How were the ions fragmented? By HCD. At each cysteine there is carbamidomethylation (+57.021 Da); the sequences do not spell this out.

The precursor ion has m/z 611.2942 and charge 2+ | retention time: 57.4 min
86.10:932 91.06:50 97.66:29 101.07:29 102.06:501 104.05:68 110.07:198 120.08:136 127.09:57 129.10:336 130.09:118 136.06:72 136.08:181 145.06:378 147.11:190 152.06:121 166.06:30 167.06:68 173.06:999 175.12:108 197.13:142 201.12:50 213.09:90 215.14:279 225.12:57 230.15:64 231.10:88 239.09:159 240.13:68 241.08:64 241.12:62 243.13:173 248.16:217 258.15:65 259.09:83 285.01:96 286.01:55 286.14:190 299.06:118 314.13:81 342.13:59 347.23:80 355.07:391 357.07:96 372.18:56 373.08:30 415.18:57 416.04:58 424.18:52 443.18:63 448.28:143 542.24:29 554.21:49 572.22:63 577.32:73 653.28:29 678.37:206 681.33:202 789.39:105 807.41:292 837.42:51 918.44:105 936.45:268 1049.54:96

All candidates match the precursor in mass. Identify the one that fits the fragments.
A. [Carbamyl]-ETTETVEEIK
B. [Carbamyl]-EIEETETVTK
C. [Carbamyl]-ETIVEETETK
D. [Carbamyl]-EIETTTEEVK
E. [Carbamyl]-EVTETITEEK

B

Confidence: very strong
Peak assignments:
* 86.10 = imm. L/I
* 102.06 = imm. E
* 129.10 = y1-H2O+
* 130.09 = y1-NH3+
* 145.06 = a1+
* 147.11 = y1+
* 173.06 = b1+
* 201.12 = TV internal
* 213.09 = ET-H2O internal
* 215.14 = IE-CO internal
* 225.12 = IE-H2O internal
* 230.15 = y2-H2O+
* 231.10 = ET internal
* 241.08 = EE-H2O internal
* 243.13 = IE internal
* 248.16 = y2+
* 258.15 = a2+
* 259.09 = EE internal
* 286.14 = b2+
* 347.23 = y3+
* 372.18 = IEE internal
* 415.18 = b3+
* 448.28 = y4+
* 577.32 = y5+
* 678.37 = y6+
* 789.39 = y7-H2O+
* 807.41 = y7+
* 918.44 = y8-H2O+
* 936.45 = y8+
* 1049.54 = y9+